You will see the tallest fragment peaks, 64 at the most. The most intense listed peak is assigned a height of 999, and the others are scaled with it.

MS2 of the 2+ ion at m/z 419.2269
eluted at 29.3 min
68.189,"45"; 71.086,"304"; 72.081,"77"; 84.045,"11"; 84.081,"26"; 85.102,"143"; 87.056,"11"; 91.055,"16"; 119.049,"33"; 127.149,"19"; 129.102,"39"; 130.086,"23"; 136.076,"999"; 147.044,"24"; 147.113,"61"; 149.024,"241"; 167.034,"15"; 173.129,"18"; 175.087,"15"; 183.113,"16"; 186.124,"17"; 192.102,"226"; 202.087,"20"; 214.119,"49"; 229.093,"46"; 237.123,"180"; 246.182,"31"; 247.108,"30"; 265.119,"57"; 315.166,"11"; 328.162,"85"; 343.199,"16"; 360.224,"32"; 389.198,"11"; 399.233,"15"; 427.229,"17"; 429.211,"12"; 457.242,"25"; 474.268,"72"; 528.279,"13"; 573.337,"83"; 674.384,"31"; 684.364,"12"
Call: YTVNNVK
Assignment confidence: 99%
Other candidates: none
Chemical formula: C37H60N10O12; Precursor mass error: +0.0 ppm; Share of listed intensity explained: 63%; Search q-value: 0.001; Protein: Uncharacterized protein (CHLRE_06g289550v5, A8J2G4); Organism: Chlamydomonas reinhardtii; Precursor neutral mass: 836.439 Da; Order not fixed by the main ion series: none
Peak identities: {"72.081": "imm. V", "84.081": "imm. K-NH3", "87.056": "imm. N", "129.102": "y1-H2O", "130.086": "y1-NH3", "136.076": "imm. Y", "147.113": "y1", "186.124": "int VN-CO", "214.119": "int VN", "229.093": "int NN", "237.123": "a2", "246.182": "y2", "247.108": "b2-H2O", "265.119": "b2", "315.166": "int TVN", "328.162": "int VNN", "343.199": "y3-NH3", "360.224": "y3", "427.229": "int VNNV", "429.211": "int TVNN", "457.242": "y4-NH3", "474.268": "y4", "573.337": "y5", "674.384": "y6"}

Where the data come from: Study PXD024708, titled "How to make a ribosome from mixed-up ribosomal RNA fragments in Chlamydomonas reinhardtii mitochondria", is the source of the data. Source organism: Chlamydomonas reinhardtii. Enzyme used for proteolysis: trypsin. Analysis was carried out on Q Exactive.